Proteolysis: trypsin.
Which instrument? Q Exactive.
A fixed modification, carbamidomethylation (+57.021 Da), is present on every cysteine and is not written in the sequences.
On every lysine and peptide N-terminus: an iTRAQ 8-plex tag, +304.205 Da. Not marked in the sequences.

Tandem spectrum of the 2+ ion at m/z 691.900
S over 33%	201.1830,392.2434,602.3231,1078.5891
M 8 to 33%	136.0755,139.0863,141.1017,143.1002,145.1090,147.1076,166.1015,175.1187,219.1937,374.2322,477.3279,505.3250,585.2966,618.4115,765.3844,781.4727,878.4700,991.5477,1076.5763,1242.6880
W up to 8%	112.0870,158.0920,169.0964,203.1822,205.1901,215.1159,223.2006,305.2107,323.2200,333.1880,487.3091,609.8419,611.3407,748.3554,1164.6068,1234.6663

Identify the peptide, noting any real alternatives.
SILYPATTGR
Probability correct: 0.99

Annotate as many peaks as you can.
- 392.2434: b1+
- 602.3231: y6+
- 618.4115: b3+
- 175.1187: y1+
- 878.4700: y8+
- 136.0755: Y immonium
- 765.3844: y7+
- 505.3250: b2+
- 585.2966: y6-NH3+
- 781.4727: b4+
- 141.1017: int PA-CO
- 991.5477: y9+
- 477.3279: a2+
- 748.3554: y7-NH3+
- 333.1880: y3+
- 305.2107: cleaved tag
- 487.3091: b2-H2O+
- 158.0920: y1-NH3+
- 169.0964: int PA
- 112.0870: R-NH3 immonium
- 215.1159: y2-NH3+

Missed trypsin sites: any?
None present.

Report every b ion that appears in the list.
b1, b2, b3 and b4.

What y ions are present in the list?
y1, y3, y6, y7, y8 and y9.

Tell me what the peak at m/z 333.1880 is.
Ion: y3+. m/z: 333.1880. Corresponds to the last 3 residues (TGR), charge 1+.